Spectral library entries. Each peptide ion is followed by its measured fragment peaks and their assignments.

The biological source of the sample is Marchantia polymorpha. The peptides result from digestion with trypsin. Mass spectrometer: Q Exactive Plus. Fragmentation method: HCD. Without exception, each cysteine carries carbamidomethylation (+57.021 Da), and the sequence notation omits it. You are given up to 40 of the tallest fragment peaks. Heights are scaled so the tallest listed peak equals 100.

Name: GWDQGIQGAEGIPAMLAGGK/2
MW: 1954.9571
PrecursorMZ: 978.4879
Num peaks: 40
120.081 8
129.102 8 y1-H2O
147.113 9 y1
159.091 7 immonium W
215.137 7
217.133 8
244.110 15 b2
245.129 10 int ML
261.154 15 y3
299.170 7 int QGI
301.112 7 int DQG
332.192 14 y4
359.134 11 b3
374.170 12
431.190 9
445.276 12 y5
544.211 8 b5
560.334 8
576.313 10 y6
612.274 8
629.301 7 a6
639.290 8 b6-H2O
643.312 17
648.284 7
657.298 10 b6
684.370 7
744.405 100 y8
785.351 6 b7
892.974 10
914.518 20 y10
1043.555 17 y11
1114.587 12 y12
1118.655 22
1119.658 58
1171.611 41 y13
1282.644 20 y14-NH3
1299.670 25 y14
1382.638 8
1411.791 6
1469.761 12 y16
ID confidence: 99%

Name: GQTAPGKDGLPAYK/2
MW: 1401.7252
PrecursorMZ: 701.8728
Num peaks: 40
110.071 22
129.102 24 y1-H2O
130.086 6 y1-NH3
136.075 10 immonium Y
147.112 28 y1
169.060 13 b2-NH3
169.097 8 int AP
175.119 9
186.087 46 b2
230.113 17 int QT
262.150 12
269.124 36 b3-H2O
279.133 14
283.176 11 int PGK
287.133 28 b3
310.174 16 y2
323.134 6
340.160 34 b4-H2O
358.171 9 b4
478.265 46 y4
523.287 66 y10²⁺
558.804 23 y11²⁺
568.308 25 int PGKDGL
609.324 12 y12²⁺
648.368 14 y6
657.362 21
670.315 49
685.384 8
692.328 10
692.843 22
736.393 12
763.394 11 y7
925.475 13 b10
948.498 11
1024.498 7
1025.484 8
1045.566 100 y10
1093.560 6 b12
1116.595 10 y11
1217.641 13 y12
ID confidence: 99%